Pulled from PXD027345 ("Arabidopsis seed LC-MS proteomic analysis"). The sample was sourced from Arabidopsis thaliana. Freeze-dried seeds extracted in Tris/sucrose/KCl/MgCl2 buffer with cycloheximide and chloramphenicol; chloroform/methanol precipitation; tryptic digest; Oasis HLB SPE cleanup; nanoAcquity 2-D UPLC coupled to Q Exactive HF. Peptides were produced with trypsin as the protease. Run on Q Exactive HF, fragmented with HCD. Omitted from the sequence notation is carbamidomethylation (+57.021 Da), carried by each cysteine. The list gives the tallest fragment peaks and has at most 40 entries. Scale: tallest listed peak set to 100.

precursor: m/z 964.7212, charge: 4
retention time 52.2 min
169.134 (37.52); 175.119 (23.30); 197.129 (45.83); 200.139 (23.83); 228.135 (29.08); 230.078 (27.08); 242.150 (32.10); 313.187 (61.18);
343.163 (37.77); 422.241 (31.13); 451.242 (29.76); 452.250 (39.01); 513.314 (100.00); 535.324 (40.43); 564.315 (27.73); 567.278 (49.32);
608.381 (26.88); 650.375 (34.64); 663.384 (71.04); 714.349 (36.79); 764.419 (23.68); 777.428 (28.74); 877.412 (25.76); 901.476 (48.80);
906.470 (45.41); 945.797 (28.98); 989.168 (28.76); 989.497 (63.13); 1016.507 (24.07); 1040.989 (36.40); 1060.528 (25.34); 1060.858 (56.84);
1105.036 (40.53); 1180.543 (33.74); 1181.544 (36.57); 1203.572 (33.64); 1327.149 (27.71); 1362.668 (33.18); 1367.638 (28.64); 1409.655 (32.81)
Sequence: LAQITVPVNNPGNYKDYFPAASQFQQSYFN(+0.98)GFTK
Confidence: 0.60
Peak labels:
313.19 b3
567.28 y5
452.25 y4
714.35 y6
1367.64 y11
608.38 b6-H2O
877.41 y7